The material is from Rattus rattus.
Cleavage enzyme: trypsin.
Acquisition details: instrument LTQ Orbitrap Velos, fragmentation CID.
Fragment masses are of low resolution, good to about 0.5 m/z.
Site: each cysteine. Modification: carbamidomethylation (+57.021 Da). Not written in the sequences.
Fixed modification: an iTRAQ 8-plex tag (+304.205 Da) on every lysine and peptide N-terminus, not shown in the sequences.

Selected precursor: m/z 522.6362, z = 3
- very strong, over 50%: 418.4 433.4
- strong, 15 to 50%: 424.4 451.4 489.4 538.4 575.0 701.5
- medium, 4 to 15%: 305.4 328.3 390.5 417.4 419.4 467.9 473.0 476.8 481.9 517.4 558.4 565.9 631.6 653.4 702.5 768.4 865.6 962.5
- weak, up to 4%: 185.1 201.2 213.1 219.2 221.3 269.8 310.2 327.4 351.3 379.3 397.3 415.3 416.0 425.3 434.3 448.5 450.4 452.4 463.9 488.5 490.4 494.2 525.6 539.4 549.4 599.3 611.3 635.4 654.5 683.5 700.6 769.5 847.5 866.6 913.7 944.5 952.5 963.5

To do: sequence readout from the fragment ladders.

With m/z 522.6362 and charge 3+, the precursor has a neutral mass of 1564.887 Da.

Series: y; read from: C-terminus; start: water plus a proton (19.018):
y1 451.4: +432.4 = K(+304.21)
y2 538.4: +87.0 = S
y3 653.4: +115.0 = D
y4 768.4: +115.0 = D
y5 865.6: +97.2 = P
y6 952.5: +86.9 = S
The gap from the last y ion to the whole peptide (MH+) is 613.4, which corresponds to a stretch of undetermined residues

b ladder (N-terminus first), start = proton (1.007):
b1 418.4: +417.4 = L/I with the terminal +304.21
b2 517.4: +99.0 = V
b4 701.5: +184.1 = a mass that would fit A + L/I, or P + S

Across the two ladders, b 517.4 to the complement of y 952.5: 97.0 = P

IVPSPDDSK, calculated mass 1564.892 Da, is the peptide that was matched. These steps cannot tell L from I.

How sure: high, 99%
Peak assignments:
y1 +K: 451.4
y2 +S: 538.4
y3 +D: 653.4
y4 +D: 768.4
y5 +P: 865.6
y5²⁺: 433.4
y6 +S: 952.5
y6²⁺: 476.8
y8²⁺ +VP: 575.0
b1 +I: 418.4
b2 +V: 517.4
b4 +PS: 701.5
b8²⁺: 558.4
y5-H2O: 847.5
y5-H2O²⁺: 424.4
b4-H2O: 683.5
b8-H2O²⁺: 549.4
a2: 489.4
b1+i: 419.4
y1+i: 452.4
y2+i: 539.4
y3+i: 654.5
b4+i: 702.5
y4+i: 769.5
y5+i: 866.6